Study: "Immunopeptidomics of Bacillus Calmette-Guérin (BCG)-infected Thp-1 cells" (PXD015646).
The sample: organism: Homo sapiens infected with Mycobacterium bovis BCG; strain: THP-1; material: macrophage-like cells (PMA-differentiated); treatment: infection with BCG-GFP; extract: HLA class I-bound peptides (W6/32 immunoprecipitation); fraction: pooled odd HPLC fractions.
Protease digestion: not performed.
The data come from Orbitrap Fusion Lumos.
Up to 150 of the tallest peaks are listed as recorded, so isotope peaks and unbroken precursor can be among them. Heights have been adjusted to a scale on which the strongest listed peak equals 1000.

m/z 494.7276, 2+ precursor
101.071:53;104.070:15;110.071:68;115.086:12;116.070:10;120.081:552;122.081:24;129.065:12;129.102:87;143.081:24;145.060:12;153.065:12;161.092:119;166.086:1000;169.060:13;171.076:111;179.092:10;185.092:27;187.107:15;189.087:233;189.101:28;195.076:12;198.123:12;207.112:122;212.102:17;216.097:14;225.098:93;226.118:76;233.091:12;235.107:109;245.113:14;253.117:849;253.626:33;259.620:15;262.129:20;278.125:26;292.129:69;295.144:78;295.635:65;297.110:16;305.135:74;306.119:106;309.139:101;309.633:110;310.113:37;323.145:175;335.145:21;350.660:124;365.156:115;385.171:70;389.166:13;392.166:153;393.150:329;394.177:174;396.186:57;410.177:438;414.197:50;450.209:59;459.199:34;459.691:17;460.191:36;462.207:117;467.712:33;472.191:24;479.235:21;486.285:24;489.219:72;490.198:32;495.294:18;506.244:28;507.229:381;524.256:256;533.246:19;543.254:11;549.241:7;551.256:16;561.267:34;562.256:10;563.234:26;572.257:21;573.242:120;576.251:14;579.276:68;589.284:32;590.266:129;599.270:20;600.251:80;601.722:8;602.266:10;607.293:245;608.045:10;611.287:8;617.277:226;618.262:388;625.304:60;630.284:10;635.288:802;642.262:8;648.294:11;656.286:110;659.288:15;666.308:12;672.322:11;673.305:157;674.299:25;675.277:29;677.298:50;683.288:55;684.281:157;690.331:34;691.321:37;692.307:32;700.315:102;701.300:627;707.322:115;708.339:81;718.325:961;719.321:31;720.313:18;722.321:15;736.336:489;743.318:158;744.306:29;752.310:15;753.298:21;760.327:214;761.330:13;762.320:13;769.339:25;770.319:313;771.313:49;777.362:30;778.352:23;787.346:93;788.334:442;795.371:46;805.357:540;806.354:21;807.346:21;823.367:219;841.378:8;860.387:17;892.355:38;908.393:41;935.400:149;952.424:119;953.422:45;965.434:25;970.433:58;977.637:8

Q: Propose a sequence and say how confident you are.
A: QGHSPQTSF, 99%

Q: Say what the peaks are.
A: y1 at 166.086, b7-H2O at 718.325, y2 at 253.117, b6 at 635.288, immonium F at 120.081, b8-H2O at 805.357, b7 at 736.336, b4 at 410.177, b6-NH3 at 618.262, b5 at 507.229, b4-NH3 at 393.150, a6 at 607.293, int. TS at 189.087, b6-H2O at 617.277, b8 at 823.367, b3 at 323.145, b4-H2O at 392.166, int. TS-CO at 161.092, int. TS-H2O at 171.076, b6-NH3 2+ at 309.633, y2-H2O at 235.107, b3-NH3 at 306.119, b6-H2O 2+ at 309.139, int. HS at 225.098, a7 at 708.339, int. PQ at 226.118, b3-H2O at 305.135, b5-H2O at 489.219, y5 at 579.276, immonium H at 110.071, int. HSPQ at 450.209, a1 at 101.071, int. SPQT at 414.197, a8 at 795.371, y5-H2O at 561.267, b5-NH3 at 490.198, int. SP at 185.092, a5 at 479.235, b8-H2O M+1 at 806.354, y8 at 860.387, b5-H2O 2+ at 245.113, b2-NH3 at 169.060, y6 at 666.308, int. PQ-CO at 198.123, y6-H2O at 648.294

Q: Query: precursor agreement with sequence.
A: The deviation from the calculated m/z of 494.7278 is -0.4 ppm.

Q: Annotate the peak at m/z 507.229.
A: m/z: 507.229 | Ion: b5 | Description: the first 5 residues (QGHSP), charge 1+

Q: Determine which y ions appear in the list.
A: y1, y2, y5, y6 and y8.